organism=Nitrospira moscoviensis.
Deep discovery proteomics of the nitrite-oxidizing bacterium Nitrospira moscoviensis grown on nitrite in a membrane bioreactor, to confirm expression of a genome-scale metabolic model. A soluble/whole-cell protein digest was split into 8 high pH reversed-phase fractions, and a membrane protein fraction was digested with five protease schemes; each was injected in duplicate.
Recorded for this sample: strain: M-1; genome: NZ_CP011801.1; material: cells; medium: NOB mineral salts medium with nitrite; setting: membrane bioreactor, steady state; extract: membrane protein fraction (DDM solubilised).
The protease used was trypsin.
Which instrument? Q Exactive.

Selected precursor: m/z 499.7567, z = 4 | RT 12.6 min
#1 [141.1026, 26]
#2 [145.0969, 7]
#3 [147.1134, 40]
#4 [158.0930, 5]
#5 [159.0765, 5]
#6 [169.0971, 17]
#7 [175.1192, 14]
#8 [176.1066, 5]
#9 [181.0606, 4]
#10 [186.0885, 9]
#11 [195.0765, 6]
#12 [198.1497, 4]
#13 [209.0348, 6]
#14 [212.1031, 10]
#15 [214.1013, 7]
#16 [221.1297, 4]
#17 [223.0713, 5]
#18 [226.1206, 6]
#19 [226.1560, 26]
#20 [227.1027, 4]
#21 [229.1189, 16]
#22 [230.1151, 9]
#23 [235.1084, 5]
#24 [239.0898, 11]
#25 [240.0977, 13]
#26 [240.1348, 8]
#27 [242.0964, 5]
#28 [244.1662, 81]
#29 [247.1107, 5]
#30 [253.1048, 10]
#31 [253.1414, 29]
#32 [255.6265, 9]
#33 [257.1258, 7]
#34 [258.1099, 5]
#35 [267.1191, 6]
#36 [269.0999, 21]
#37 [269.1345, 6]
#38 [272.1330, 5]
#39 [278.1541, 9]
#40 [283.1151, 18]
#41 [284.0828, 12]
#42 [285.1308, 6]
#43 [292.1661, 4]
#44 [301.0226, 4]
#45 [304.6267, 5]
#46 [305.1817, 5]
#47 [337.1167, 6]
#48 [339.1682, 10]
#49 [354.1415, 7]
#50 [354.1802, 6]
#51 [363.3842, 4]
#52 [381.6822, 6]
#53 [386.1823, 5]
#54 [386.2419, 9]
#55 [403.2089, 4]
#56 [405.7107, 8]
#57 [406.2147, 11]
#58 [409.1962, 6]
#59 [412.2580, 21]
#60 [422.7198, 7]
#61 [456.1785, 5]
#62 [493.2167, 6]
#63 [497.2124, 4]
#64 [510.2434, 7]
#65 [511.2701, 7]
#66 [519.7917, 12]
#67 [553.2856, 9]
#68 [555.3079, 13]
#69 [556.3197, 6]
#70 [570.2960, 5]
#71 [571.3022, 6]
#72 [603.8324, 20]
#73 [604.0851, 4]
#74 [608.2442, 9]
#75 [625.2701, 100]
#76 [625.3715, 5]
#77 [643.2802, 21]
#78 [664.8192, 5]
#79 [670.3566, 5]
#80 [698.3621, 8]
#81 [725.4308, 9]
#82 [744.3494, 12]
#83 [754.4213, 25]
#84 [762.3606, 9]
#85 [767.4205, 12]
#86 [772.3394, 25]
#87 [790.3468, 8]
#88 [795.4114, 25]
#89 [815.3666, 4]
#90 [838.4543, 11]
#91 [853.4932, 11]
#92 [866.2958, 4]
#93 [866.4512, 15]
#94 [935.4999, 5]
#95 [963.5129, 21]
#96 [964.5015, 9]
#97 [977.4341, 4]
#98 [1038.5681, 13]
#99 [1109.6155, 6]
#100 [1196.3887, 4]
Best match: EQNRDFPAGQVGREPAPK
Probability correct: 99%
Monoisotopic mass: 1994.9922 Da | Mass error: +2.7 ppm | Matched intensity: 50% | Bonds covered: 10 of 17 | From protein: Multidrug efflux system protein (NITMOv2_0025, A0A0K2G6J6) | Protein positions: 211-228 | Precursor neutral mass: 1994.998 Da | Order taken from the database: E1-Q2, N3-D5, G9-Q10, G12-E14, P15-A16
Peak identities: 147.1134 [y1 +K]; 244.1662 [y2 +P]; 412.2580 [y4 +PA]; 754.4213 [y7 +GRE]; 853.4932 [y8 +V]; 1038.5681 [y10 +GQ]; 519.7917 [y10²⁺]; 1109.6155 [y11 +A]; 555.3079 [y11²⁺]; 603.8324 [y12²⁺ +P]; 258.1099 [b2 +EQ]; 643.2802 [b5 +NRD]; 790.3468 [b6 +F]; 226.1560 [y2-H2O]; 511.2701 [y10-NH3²⁺]; 240.0977 [b2-H2O]; 354.1415 [b3-H2O]; 510.2434 [b4-H2O]; 255.6265 [b4-H2O²⁺]; 625.2701 [b5-H2O]; 772.3394 [b6-H2O]; 230.1151 [a2]; 141.1026 [PA-CO internal]; 158.0930 [GQ-CO internal]; 169.0971 [PA internal]; 186.0885 [GQ internal]; 226.1206 [PAG internal]; 227.1027 [EP internal]; 257.1258 [AGQ internal]; 354.1802 [PAGQ internal]; 386.1823 [NRD internal]